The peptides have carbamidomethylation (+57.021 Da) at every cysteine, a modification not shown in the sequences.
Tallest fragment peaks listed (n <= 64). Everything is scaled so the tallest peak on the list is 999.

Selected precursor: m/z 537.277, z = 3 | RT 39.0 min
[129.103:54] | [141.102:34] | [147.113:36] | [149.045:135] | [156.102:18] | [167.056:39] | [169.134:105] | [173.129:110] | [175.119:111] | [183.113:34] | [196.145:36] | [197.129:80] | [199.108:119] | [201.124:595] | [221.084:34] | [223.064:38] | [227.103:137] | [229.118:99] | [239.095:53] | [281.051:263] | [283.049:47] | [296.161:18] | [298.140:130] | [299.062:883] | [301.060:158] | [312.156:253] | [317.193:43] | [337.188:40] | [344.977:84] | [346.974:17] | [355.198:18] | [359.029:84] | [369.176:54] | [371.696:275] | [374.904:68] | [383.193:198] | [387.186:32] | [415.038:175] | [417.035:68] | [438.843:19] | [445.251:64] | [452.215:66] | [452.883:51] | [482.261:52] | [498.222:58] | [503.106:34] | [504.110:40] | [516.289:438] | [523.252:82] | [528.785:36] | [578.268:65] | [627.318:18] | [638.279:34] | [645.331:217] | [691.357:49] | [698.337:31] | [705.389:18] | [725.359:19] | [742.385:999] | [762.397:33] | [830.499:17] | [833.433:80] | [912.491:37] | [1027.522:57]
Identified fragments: 169.13 = int. PV-CO; 175.12 = y1; 197.13 = int. PV; 199.11 = int. PE-CO; 201.12 = a2; 227.10 = int. PE; 229.12 = b2; 298.14 = b3-H2O; 312.16 = int. PVD; 317.19 = y3; 355.20 = int. SAPV; 369.18 = b4-H2O; 371.70 = y7^2+; 383.19 = int. APVD; 387.19 = b4; 445.25 = y4; 482.26 = int. PVDAV; 516.29 = y5; 627.32 = y6-H2O; 645.33 = y6; 691.36 = y14^2+; 698.34 = b7; 725.36 = y7-NH3; 742.39 = y7; 912.49 = y9; 1027.52 = y10
Likeliest peptide: DISAPVDAVPEAQAAR, probability 0.99
Mods: none
Molecular formula: C68H112N20O25
Theoretical neutral mass: 1608.8107 Da
Intensity explained: 57%
Taxon: Homo sapiens
Order not fixed by the main ion series: D1-I2, S3-A4, P5-V6, A8-V9

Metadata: The sample was obtained from Homo sapiens. The protease used was trypsin. Fragmented by HCD.